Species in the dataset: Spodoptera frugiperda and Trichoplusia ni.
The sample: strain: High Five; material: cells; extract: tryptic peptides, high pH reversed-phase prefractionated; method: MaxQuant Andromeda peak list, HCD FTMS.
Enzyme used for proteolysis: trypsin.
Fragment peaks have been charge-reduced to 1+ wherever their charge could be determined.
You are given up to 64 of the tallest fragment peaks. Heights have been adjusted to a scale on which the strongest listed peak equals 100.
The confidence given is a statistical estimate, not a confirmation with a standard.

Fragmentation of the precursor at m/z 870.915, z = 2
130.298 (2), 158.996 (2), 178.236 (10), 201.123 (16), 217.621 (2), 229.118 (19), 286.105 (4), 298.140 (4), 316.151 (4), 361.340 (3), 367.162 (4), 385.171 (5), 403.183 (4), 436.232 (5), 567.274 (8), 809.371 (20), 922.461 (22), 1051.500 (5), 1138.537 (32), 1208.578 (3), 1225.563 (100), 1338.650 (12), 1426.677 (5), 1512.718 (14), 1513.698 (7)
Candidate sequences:
1) VESSISSELNQMFNR 99%
Mods: none | Cleavages seen: 10 of 14 | Protein: Tetratricopeptide repeat protein 21B-like (LOC113500604, A0A7E5W9D5) | Order not fixed by the main ion series: V1-E2, N10-Q11, F13-R15
Peak labels: 201.123 [a2] | 229.118 [b2] | 298.140 [b3-H2O] | 316.151 [b3] | 385.171 [b4-H2O] | 403.183 [b4] | 436.232 [y3] | 567.274 [y4] | 809.371 [y6] | 922.461 [y7] | 1051.500 [y8] | 1138.537 [y9] | 1225.563 [y10] | 1338.650 [y11] | 1512.718 [y13]